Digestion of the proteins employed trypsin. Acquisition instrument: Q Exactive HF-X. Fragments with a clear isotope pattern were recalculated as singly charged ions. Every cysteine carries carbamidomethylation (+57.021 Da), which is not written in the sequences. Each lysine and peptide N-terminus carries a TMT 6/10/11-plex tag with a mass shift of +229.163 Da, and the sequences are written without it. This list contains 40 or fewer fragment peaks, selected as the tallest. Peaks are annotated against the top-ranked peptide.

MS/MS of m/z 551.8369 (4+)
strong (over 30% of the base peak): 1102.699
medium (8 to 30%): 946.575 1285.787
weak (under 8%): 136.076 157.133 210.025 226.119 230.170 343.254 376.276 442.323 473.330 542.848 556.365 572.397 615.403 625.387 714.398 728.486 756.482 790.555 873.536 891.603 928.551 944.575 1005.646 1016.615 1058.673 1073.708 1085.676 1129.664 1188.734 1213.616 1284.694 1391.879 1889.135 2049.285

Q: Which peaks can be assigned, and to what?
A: 376.28 is y1 +K, 572.40 is y3 +PV, 1073.71 is y6 +GSK, 1188.73 is y7 +D, 1285.79 is y8 +P, 343.25 is b1 +L, 442.32 is b2 +V, 556.37 is b3 +N, 756.48 is b5 +SL, 625.39 is b4-H2O, 728.49 is a5, 714.40 is int(PDGSK), 136.08 is immonium Y, 230.17 is intact tag

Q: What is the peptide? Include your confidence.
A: LVNSLYPDGSKPVK
Match probability: 99%

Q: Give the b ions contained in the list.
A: b1, b2, b3 and b5.

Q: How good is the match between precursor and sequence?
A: A theoretical m/z of 551.8369 puts the error at 0.0 ppm.

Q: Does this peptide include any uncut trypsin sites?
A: No missed cleavages.